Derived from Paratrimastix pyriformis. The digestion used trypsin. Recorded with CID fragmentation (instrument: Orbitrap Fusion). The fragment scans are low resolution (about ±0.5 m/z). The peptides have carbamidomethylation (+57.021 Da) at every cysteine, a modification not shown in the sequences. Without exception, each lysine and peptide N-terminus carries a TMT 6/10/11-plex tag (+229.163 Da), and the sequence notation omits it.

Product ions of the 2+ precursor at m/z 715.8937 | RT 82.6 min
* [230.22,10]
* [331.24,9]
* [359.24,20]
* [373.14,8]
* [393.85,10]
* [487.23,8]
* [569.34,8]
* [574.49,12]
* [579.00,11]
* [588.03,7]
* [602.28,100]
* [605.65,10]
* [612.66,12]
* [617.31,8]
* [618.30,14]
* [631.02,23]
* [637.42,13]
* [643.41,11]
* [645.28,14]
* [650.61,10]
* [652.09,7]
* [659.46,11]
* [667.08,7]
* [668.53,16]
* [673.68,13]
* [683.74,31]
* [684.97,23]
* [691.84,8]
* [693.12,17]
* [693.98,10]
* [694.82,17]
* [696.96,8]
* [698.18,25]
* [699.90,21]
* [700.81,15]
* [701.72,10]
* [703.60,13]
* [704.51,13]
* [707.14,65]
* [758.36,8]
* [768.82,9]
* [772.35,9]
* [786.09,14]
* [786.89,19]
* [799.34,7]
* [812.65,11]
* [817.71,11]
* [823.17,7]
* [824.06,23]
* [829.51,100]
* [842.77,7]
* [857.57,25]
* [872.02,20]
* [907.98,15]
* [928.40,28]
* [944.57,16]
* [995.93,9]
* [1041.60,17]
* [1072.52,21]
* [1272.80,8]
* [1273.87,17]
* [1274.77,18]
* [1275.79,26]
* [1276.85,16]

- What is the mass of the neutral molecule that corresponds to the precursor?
  From (m/z − 1.00728) × 2 we get 1429.773 Da.

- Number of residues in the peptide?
  Residues: 11.

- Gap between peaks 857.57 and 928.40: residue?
  Taking the difference yields 70.83, in agreement with alanine (A), residue mass 71.04.

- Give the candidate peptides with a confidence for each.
  EQDALAAISQR, confident, 99%

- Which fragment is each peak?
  {"a1": 331.24, "b1": 359.24, "y3-NH3": 373.14, "b2": 487.23, "y5": 574.49, "b3": 602.28, "y6 or a4": 645.28, "prec-H2O++": 707.14, "y7 or a5": 758.36, "y8": 829.51, "b6": 857.57, "b7": 928.40, "y9": 944.57, "b8": 1041.60, "y10": 1072.52}